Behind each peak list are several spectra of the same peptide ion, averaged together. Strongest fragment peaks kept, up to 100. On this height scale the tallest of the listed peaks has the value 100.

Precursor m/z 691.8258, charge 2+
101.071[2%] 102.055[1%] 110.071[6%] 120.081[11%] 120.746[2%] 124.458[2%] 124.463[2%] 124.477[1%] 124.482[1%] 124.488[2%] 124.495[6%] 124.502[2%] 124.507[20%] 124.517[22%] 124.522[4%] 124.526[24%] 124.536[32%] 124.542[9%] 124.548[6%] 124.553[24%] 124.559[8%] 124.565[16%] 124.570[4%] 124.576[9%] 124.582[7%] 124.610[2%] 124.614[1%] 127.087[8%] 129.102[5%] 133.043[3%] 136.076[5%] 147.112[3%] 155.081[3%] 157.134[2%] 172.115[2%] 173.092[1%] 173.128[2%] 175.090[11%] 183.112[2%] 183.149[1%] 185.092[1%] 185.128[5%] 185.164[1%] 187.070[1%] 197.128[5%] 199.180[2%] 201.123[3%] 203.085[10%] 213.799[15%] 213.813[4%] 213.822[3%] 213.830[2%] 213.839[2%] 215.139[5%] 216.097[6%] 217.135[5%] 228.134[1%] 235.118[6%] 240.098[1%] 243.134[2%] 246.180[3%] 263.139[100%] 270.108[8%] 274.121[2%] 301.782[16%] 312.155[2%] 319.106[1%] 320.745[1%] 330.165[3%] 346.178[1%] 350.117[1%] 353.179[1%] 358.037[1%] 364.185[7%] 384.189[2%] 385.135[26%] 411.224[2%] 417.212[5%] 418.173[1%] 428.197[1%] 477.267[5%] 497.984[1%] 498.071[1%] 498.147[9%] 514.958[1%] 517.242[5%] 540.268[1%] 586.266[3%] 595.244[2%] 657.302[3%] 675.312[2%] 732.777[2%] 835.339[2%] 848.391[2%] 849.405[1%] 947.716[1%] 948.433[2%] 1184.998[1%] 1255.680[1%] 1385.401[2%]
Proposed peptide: AMASGVSAC(cam)LATPF
Reliability: firm, 99%
Explained intensity: 30% | Source protein: 3-oxoacyl-[acyl-carrier-protein] synthase 1 (fabB, P0A953) | Protein positions: 137-150
What each peak is: imm F at 120.081, imm C(cam) at 133.043, a2 at 175.090, b2 at 203.085, internal ASG at 216.097, y2 at 263.139, b3 at 274.121, internal SAC(cam) at 319.106, y3-H2O at 346.178, y3 at 364.185, y4-H2O at 417.212, b5 at 418.173, b6 at 517.242, b7-H2O at 586.266, b8-H2O at 657.302, b8 at 675.312, b9 at 835.339, y8-H2O at 848.391, y8-H2O isotope at 849.405, b10 at 948.433

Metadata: The analysed material came from Escherichia coli. Fragment ions were generated by HCD.